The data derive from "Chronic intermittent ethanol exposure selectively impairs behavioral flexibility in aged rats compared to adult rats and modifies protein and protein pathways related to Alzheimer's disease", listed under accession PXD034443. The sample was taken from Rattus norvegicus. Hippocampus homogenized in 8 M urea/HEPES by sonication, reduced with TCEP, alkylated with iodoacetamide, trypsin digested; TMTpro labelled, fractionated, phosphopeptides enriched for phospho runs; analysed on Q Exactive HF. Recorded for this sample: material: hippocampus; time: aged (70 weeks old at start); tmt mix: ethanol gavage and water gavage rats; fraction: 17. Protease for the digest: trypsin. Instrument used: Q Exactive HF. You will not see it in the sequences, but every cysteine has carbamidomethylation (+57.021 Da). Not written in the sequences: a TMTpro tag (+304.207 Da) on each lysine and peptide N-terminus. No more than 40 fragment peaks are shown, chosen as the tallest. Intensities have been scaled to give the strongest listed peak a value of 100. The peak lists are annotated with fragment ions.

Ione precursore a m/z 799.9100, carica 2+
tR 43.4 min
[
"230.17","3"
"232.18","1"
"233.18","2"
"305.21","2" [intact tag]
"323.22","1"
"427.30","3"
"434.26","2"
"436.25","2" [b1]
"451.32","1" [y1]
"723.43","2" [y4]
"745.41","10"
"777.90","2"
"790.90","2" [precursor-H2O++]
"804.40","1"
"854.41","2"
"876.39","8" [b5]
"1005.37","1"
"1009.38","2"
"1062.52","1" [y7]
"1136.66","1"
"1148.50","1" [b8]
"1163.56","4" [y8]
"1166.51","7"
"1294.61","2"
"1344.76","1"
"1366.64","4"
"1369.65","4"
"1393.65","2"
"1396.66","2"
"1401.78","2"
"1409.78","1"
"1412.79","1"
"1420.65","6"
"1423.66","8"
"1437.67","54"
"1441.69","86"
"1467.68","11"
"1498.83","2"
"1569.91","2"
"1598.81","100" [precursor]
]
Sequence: MTAMDNASK with a sodium ion in place of a proton (+21.982 Da); the site is not settled
Confidence: 0.40
Lower-ranked matches: something unlisted (confidence 0.60)
Precursor neutral mass: 1597.805 Da